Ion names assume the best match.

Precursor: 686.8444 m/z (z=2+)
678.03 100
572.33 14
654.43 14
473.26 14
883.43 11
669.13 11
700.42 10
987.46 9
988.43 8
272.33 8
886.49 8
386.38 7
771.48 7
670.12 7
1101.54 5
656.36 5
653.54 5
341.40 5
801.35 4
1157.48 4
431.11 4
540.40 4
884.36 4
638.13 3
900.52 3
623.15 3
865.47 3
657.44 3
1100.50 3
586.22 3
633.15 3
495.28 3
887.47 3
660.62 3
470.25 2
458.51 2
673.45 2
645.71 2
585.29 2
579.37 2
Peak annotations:
272.33 y2 +PR
473.26 y4 +SN
572.33 y5 +V
700.42 y6 +Q
771.48 y7 +A
886.49 y8 +D
579.37 y11(2+) +GLT
673.45 b7
801.35 b8 +Q
900.52 b9 +V
1101.54 b11 +SN
470.25 b5-NH3
585.29 b6-NH3
656.36 b7-NH3
883.43 b9-NH3
987.46 b10 or y9
678.03 prec-H2O(2+)
884.36 b9-NH3 M+1
887.47 y8 M+1
Best hit: QSGLTDAQVSNPR (confident)
Modifications: none; Intensity explained: 68%; Cleavages seen: 7 of 12; Observed mass: 1371.674 Da; Order taken from the database: Q1-S2, G3-T5, S10-N11, P12-R13

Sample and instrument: Species listed for the study: Bathymodiolus thermophilus and Bathymodiolus azoricus. The sample: material: gill tissue. Peptides were generated by digestion with trypsin. The fragment scans are low resolution (about ±0.5 m/z).